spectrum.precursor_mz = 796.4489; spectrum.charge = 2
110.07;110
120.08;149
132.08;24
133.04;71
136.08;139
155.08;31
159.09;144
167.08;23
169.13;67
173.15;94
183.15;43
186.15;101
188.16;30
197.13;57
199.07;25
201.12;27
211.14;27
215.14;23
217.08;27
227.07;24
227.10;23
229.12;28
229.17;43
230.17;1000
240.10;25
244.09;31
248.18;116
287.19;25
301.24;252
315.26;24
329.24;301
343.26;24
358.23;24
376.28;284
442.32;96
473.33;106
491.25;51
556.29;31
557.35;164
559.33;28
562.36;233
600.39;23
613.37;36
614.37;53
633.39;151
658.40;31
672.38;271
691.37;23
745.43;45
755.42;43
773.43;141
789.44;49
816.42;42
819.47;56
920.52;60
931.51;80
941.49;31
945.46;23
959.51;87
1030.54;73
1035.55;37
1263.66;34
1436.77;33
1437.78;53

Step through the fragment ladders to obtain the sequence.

The precursor, m/z 796.4489 with charge state 2+, has neutral mass 1590.883 Da.

y series | from C-terminus | start H2O + H+ (19.018):
y1 376.28: +357.26 = K(+229.16)
y2 562.36: +186.08 = W
y3 633.39: +71.03 = A
y4 819.47: +186.08 = W
y5 920.52: +101.05 = T
y6 1035.55: +115.03 = D
y8 1263.66: +228.11 = a gap that could be D + L/I, or E + V, or M + P
What remains between the final y ion and the whole peptide (MH+)? 328.23 = V with the terminal +229.16

b-ion series, N-terminus onward, starting at 1.007 (a proton):
b1 329.24: +328.23 = V with the terminal +229.16
b2 442.32: +113.08 = L/I
b3 557.35: +115.03 = perhaps D
b4 672.38: +115.03 = D
b5 773.43: +101.05 = T
b6 959.51: +186.08 = W
b7 1030.54: +71.03 = A
Final b -> MH+ less water: 543.34 = a gap that could be K(+229.16) + W

From these steps alone: (+229.16)-VL[gap 115.03]DTWAWK(+229.16). L = Leu or Ile.

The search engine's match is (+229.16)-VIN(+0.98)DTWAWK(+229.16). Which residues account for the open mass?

115.03 = N(+0.98) (calculated 115.027)
The whole peptide comes to 1590.881 Da, against 1590.883 measured.

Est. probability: 99%
Peak identities:
y1: 376.28
y2: 562.36
y3: 633.39
y4: 819.47
y5: 920.52
y6: 1035.55
y8: 1263.66
b1: 329.24
b2: 442.32
b3: 557.35
b4: 672.38
b5: 773.43
b6: 959.51
b7: 1030.54
b5-18: 755.42
b6-18: 941.49
a1: 301.24
a5: 745.43
a6: 931.51
internal DT-18: 199.07
internal IN(+0.98)-28: 201.12
internal DT: 217.08
internal IN(+0.98): 229.12
imm. W: 159.09
tag ion: 230.17